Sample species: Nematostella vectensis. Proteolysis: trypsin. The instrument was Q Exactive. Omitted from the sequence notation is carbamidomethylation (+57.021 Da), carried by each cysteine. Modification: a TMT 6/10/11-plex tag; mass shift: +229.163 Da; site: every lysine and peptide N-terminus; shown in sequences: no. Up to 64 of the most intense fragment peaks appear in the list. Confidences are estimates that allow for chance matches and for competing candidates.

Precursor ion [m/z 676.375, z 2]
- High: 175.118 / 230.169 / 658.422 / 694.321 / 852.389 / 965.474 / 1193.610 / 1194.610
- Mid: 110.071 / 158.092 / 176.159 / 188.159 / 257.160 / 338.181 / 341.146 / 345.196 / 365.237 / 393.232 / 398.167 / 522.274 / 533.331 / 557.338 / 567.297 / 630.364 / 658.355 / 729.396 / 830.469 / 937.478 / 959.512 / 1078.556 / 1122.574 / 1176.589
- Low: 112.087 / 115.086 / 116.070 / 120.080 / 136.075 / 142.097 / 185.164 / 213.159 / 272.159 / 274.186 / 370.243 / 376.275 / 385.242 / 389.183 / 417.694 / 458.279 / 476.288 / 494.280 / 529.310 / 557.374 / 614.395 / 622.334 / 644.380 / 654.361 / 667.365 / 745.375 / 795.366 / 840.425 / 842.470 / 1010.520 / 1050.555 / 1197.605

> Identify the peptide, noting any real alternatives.
YEGDTGLIVR
Probability: 99%
Also possible: nothing close

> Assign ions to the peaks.
112.087 = imm R-17 | 136.075 = imm Y | 158.092 = y1-17 | 175.118 = y1 | 185.164 = internal-IV-28 | 213.159 = internal-IV | 230.169 = whole tag | 257.160 = y2-17 | 272.159 = internal-TGL | 274.186 = y2 | 365.237 = a1 | 370.243 = y3-17 | 385.242 = internal-TGLI | 393.232 = b1 | 494.280 = a2 | 522.274 = b2 | 557.374 = y5 | 658.422 = y6 | 667.365 = parent-18^2+ | 694.321 = b4 | 795.366 = b5 | 830.469 = y8 | 852.389 = b6 | 937.478 = a7 | 959.512 = y9 | 965.474 = b7 | 1050.555 = a8 | 1078.556 = b8

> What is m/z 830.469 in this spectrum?
That peak, m/z 830.469, is y8: the last 8 residues (GDTGLIVR), charge 1+.

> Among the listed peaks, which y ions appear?
y1, y2, y5, y6, y8 and y9.